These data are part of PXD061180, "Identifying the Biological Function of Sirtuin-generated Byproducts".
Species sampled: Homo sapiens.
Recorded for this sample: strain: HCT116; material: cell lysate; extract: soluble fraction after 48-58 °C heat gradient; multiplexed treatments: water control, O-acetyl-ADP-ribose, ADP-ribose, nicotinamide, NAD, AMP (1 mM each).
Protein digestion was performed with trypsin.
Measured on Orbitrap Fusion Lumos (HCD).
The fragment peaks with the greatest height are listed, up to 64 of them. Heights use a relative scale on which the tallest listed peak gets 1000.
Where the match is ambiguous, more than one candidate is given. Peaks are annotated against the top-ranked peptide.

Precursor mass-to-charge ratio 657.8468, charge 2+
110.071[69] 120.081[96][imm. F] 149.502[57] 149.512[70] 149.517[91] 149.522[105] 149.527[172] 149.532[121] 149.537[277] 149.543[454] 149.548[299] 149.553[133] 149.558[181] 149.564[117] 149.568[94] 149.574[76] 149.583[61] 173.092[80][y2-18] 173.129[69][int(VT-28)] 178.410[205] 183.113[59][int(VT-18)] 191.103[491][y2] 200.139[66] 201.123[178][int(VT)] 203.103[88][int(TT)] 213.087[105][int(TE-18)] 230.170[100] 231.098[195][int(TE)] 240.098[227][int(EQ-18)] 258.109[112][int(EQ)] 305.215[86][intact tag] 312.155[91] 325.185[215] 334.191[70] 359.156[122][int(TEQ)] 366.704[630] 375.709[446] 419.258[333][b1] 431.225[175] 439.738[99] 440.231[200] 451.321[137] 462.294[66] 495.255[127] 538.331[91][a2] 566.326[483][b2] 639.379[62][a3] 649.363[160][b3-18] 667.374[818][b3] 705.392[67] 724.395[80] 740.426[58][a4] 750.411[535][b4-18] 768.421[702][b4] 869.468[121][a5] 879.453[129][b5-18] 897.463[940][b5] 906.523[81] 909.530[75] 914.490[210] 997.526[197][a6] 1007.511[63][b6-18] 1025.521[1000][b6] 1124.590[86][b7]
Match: [+304.2071]-NFTTEQVTA - high
PTMs: a TMTpro tag on the N-terminus
Chemical formula: C51[13C]7H92N12[15N]2O20
Calculated mass: 1313.6788 Da
Precursor error: +0.2 ppm
Intensity explained: 58%
Cleavages seen: 7 of 8
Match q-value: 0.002
Organism: Homo sapiens
Measured neutral mass: 1313.679 Da
Termini: one end was not made by the enzyme
Stretches of unproven order: T8-A9